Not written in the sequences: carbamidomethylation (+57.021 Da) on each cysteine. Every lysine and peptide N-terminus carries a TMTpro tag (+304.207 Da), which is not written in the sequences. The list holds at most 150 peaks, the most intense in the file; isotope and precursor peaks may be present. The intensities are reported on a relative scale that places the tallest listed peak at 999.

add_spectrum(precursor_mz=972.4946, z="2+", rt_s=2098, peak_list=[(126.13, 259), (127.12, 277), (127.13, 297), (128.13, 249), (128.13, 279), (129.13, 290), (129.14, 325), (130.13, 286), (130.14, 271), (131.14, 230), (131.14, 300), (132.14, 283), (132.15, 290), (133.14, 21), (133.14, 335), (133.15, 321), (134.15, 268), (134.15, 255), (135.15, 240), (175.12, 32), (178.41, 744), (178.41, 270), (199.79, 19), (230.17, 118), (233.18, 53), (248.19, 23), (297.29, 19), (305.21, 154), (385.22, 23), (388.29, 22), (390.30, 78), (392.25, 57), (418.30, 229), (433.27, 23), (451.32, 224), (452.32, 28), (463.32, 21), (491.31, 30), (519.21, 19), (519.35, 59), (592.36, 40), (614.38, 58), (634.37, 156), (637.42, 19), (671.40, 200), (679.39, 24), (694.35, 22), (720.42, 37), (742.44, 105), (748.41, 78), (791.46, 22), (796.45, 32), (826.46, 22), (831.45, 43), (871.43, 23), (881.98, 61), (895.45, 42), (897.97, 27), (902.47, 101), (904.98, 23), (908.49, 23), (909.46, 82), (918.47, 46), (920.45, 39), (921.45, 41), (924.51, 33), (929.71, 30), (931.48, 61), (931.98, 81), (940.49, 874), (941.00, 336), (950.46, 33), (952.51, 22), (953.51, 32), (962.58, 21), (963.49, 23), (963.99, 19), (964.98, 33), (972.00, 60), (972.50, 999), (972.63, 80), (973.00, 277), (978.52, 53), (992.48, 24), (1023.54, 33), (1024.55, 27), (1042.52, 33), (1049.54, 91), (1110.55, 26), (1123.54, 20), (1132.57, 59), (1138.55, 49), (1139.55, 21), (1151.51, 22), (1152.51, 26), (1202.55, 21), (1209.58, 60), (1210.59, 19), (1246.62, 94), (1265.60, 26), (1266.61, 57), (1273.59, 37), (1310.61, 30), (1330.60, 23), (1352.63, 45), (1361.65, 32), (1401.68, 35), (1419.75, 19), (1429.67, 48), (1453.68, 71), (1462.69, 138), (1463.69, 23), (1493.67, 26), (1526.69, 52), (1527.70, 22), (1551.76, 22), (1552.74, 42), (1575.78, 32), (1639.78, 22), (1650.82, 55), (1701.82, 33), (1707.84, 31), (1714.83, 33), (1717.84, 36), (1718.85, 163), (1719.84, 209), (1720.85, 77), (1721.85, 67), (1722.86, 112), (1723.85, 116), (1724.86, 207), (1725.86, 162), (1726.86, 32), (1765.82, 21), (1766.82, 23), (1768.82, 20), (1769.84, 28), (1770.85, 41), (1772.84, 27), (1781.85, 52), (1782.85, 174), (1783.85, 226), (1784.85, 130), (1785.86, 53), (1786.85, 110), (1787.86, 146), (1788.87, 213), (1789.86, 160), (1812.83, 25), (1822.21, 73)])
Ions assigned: y1 +K at 451.32, y2 +Y at 614.38, y3 +G at 671.40, y4 +A at 742.44, y5 +C at 902.47, y6 +F at 1049.54, y8 +NM(+15.99) at 1310.61, y10 +TD at 1526.69, b1 +I at 418.30, b2 +T at 519.35, b3 +D at 634.37, b4 +N at 748.41, b5 +M(+15.99) at 895.45, b6 +F at 1042.52, b7 +C at 1202.55, b8 +A at 1273.59, b9 +G at 1330.60, b10 +Y at 1493.67, y7-CH4SO at 1132.57, y8-CH4SO at 1246.62, y9-CH4SO at 1361.65, y10-CH4SO at 1462.69, b5-CH4SO at 831.45, b6-CH4SO at 978.52, b7-CH4SO at 1138.55, b8-CH4SO at 1209.58, b9-CH4SO at 1266.61, b10-CH4SO at 1429.67, a1 at 390.30, a4 at 720.42, prec-CH4SO++ at 940.49, prec-H2O++ at 963.49, prec++ at 972.50, intact tag at 305.21, tag reporter at 126.13, tag reporter at 127.12, tag reporter at 127.13, tag reporter at 128.13, tag reporter at 128.13, tag reporter at 129.13, tag reporter at 129.14, tag reporter at 130.13, tag reporter at 130.14, tag reporter at 131.14, tag reporter at 131.14, tag reporter at 132.14, tag reporter at 132.15, tag reporter at 133.14, tag reporter at 133.14, tag reporter at 133.15, tag reporter at 134.15, tag reporter at 134.15, tag reporter at 135.15, y1 isotope at 452.32, prec-CH4SO++ isotope at 941.00, prec-H2O++ isotope at 963.99, prec++ isotope at 973.00, b7-CH4SO isotope at 1139.55, b8-CH4SO isotope at 1210.59, y10-CH4SO isotope at 1463.69, y10 isotope at 1527.70
Likeliest peptide: ITDNM(+15.99)FCAGYK
Certainty: 0.99
Modified residues: oxidation on M5 | Theoretical neutral mass: 1942.9778 Da | Mass error: -1.6 ppm | Explained intensity: 64% | Stretches of unproven order: none

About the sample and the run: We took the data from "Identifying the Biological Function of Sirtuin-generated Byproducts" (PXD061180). Source organism: Homo sapiens. Experimental condition: strain: HCT116; material: cell lysate; extract: soluble fraction after 48-58 °C heat gradient; multiplexed treatments: water control, O-acetyl-ADP-ribose, ADP-ribose, nicotinamide, NAD, AMP (1 mM each). Digestion was done with trypsin. Precursors were fragmented using HCD; instrument: Orbitrap Fusion Lumos.